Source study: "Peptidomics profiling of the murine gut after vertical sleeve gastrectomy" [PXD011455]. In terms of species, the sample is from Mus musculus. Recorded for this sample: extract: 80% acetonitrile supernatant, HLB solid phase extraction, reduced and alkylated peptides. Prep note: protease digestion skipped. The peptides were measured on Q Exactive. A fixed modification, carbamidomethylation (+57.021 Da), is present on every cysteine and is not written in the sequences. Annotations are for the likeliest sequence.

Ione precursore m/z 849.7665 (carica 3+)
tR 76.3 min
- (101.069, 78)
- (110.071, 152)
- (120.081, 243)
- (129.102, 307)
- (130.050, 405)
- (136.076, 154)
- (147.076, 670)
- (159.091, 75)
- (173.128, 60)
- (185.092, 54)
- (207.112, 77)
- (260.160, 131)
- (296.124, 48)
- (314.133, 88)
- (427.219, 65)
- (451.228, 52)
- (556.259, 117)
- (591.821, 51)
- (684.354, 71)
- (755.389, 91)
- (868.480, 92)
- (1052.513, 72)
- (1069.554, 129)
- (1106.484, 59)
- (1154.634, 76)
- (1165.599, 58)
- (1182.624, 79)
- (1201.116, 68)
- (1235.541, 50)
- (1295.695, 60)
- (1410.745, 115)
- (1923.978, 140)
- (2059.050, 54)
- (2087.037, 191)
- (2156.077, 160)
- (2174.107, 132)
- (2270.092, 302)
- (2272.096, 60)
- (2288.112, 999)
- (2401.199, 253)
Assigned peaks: 147.076 (y1 +Q); 260.160 (y2 +I); 185.092 (b2 +PS); 314.133 (b3 +E); 427.219 (b4 +L); 556.259 (b5 +E); 684.354 (b6 +K); 755.389 (b7 +A); 868.480 (b8 +L); 1069.554 (b10 +SN); 1182.624 (b11 +L); 591.821 (b11^2); 1410.745 (b13 +ID); 1923.978 (b17); 2087.037 (b18 +Y); 2288.112 (b20 +SN); 2401.199 (b21 +I); 1201.116 (b21^2); 130.050 (y1-17); 1235.541 (y10-17); 296.124 (b3-18); 1052.513 (b10-17); 1165.599 (b11-17); 2156.077 (b19-18); 2270.092 (b20-18); 1154.634 (a11); 2059.050 (a18); 101.069 (imm Q); 110.071 (imm H); 136.076 (imm Y)
Candidate sequences:
  PSELEKALSNLIDVYHNYSNIQ 0.99
Modifications: none | Monoisotopic mass: 2546.2653 Da | Precursor error: +4.9 ppm | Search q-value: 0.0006 | Protein: Protein S100-A8 (S100a8, P27005) | Location: 2-23 | Species: Mus musculus